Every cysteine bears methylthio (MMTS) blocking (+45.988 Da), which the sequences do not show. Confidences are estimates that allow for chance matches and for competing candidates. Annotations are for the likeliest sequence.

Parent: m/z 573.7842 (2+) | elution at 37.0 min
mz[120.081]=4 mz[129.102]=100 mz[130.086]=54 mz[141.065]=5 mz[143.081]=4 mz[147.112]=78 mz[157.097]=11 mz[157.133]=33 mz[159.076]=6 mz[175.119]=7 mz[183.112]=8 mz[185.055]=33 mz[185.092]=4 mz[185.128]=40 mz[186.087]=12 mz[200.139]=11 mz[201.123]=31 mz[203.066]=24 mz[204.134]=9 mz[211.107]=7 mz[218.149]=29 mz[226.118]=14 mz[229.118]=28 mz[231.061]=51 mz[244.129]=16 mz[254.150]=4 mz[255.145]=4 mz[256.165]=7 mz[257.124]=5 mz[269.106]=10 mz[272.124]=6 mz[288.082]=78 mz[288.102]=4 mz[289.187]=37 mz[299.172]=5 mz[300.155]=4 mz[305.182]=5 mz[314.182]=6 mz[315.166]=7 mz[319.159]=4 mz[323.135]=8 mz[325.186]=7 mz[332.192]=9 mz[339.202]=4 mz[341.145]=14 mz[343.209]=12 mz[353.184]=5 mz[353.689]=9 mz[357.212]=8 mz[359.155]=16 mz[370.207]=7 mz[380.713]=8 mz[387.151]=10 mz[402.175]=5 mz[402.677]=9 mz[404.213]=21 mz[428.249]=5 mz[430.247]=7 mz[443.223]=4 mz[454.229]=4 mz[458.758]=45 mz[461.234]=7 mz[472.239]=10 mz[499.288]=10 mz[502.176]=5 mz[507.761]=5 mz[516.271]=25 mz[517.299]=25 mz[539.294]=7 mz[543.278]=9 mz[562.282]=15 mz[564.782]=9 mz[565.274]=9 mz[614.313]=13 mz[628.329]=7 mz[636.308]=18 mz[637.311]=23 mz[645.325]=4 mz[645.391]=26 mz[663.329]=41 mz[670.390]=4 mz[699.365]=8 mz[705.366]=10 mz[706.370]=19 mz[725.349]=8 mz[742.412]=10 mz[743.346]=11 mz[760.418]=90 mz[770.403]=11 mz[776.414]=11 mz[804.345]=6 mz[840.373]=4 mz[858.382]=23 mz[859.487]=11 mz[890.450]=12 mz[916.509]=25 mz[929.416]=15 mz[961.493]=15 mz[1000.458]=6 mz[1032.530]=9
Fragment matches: [(147.112, "y1 +K"), (218.149, "y2 +A"), (289.187, "y3 +A"), (404.213, "y4 +D"), (517.299, "y5 +L"), (645.391, "y6 +K"), (760.418, "y7 +D"), (380.713, "y7^2+"), (859.487, "y8 +V"), (430.247, "y8^2+"), (916.509, "y9 +G"), (458.758, "y9^2+"), (516.271, "y10^2+ +D"), (231.061, "b2 +DD"), (288.082, "b3 +G"), (387.151, "b4 +V"), (502.176, "b5 +D"), (858.382, "b8 +KLD"), (929.416, "b9 +A"), (1000.458, "b10 +A"), (129.102, "y1-H2O"), (130.086, "y1-NH3"), (200.139, "y2-H2O"), (201.123, "y2-NH3"), (499.288, "y5-H2O"), (742.412, "y7-H2O"), (507.761, "y10-NH3^2+"), (725.349, "b7-H2O"), (840.373, "b8-H2O"), (203.066, "a2"), (359.155, "a4"), (564.782, "p-H2O^2+"), (565.274, "p-NH3^2+"), (143.081, "internal-AA"), (157.097, "internal-GV"), (229.118, "internal-LD"), (244.129, "internal-DK"), (272.124, "internal-DGV"), (300.155, "internal-LDA"), (357.212, "internal-DKL"), (428.249, "internal-KLDA"), (472.239, "internal-DKLD")]
Candidate sequences:
* DDGVDKLDAAK (confidence 0.99)
PTMs: none; Mass error: -2.3 ppm; Explained intensity: 62%; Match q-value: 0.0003

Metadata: Species sampled: Marchantia polymorpha. For digestion, trypsin was used. Acquisition: HCD on Orbitrap Exploris 480.